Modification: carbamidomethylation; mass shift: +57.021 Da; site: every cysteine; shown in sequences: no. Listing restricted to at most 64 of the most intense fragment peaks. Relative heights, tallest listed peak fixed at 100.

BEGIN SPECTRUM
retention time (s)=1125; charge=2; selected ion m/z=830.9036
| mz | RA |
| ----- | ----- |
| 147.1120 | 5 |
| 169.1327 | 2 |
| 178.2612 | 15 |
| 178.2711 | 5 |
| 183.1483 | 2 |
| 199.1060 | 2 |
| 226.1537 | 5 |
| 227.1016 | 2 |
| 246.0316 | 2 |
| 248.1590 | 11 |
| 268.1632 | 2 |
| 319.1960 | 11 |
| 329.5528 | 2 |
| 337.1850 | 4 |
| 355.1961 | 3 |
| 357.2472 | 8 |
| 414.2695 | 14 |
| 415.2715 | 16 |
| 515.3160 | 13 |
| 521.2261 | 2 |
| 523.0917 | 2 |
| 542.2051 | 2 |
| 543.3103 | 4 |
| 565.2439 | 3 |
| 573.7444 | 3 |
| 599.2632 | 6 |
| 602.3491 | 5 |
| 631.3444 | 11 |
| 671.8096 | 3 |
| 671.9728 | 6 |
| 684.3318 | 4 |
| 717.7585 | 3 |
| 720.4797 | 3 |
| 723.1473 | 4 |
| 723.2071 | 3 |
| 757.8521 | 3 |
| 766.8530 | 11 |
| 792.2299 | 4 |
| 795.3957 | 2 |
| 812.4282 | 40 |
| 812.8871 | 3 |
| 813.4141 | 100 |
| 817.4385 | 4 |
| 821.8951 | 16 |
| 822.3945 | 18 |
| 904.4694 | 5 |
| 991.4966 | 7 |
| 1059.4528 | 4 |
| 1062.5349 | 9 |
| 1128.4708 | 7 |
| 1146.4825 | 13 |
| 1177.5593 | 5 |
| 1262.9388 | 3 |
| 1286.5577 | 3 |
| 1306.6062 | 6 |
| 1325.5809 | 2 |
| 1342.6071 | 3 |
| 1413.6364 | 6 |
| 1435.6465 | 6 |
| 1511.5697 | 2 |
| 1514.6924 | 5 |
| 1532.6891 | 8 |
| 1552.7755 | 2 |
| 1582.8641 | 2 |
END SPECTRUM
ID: KPEEDASSSQSPVATK 99%
Mods: none
Molecular formula: C68H113N19O29
Theoretical neutral mass: 1659.7952 Da
Error: -1.5 ppm
Order taken from the database: S9-Q10, P12-V13
Fragment assignments:
822.3945,p-NH3^2
821.8951,p-H2O^2
1146.4825,b11
515.3160,y5
248.1590,y2
766.8530,y15^2
319.1960,y3
1062.5349,y11
1532.6891,y15
991.4966,y10
1128.4708,b11-H2O
1435.6465,y14
599.2632,b5
1413.6364,b14
1306.6062,y13
147.1120,y1
602.3491,y6
904.4694,y9
1177.5593,y12
1514.6924,b15
226.1537,b2
337.1850,b3-H2O
817.4385,y8
1059.4528,b10
757.8521,b15^2
355.1961,b3
1342.6071,b13
671.8096,b13^2
573.7444,b11^2
199.1060,internal PE-CO
227.1016,internal PE
1325.5809,b13-NH3
542.2051,internal PEEDA
521.2261,b10-H2O^2
268.1632,internal PVA

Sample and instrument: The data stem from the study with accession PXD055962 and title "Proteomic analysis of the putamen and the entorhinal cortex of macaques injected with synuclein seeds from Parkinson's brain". Digested with trypsin. Fragmentation by HCD; spectra measured on Orbitrap Fusion Lumos.